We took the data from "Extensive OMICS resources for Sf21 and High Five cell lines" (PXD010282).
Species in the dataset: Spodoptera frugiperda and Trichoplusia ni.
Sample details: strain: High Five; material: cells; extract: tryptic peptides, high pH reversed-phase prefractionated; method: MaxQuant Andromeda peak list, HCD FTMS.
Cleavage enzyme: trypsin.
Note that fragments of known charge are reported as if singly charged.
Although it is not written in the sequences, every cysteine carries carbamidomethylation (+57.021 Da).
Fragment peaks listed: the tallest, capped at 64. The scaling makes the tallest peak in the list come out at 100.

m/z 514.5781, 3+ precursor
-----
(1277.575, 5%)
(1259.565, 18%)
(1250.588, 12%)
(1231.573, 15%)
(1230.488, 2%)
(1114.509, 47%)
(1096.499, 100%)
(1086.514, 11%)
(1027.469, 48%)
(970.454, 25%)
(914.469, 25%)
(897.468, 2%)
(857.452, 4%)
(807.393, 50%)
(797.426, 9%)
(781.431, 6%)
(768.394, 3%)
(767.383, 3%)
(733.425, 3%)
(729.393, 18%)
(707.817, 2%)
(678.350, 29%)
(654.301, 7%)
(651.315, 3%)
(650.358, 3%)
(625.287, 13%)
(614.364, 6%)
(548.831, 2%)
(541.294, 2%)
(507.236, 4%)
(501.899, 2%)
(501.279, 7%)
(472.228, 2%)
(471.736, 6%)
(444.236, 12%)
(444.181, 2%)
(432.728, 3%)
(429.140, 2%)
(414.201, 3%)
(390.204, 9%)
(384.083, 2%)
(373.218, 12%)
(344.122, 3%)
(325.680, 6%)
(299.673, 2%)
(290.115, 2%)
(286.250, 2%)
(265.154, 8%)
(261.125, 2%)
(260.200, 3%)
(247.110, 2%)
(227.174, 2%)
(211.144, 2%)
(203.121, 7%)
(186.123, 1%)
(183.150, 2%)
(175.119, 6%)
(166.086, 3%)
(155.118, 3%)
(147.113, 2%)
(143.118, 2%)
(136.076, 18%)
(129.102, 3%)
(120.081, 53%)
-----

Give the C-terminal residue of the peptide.
Valine, symbol V.

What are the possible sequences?
RGVMPHEYGSYFV
Assignment confidence: high, 99%

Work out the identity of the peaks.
{"immonium F": 120.081, "immonium Y": 136.076, "y2": 265.154, "b4": 444.236, "b5": 541.294, "a6": 650.358, "b6": 678.350, "b7": 807.393, "b8": 970.454, "b9": 1027.469, "a10": 1086.514, "b10-18": 1096.499, "b10": 1114.509, "b11-18": 1259.565, "b11": 1277.575}

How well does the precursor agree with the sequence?
Since the calculated m/z is 514.5784, the error works out to -0.5 ppm.

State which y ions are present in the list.
y2.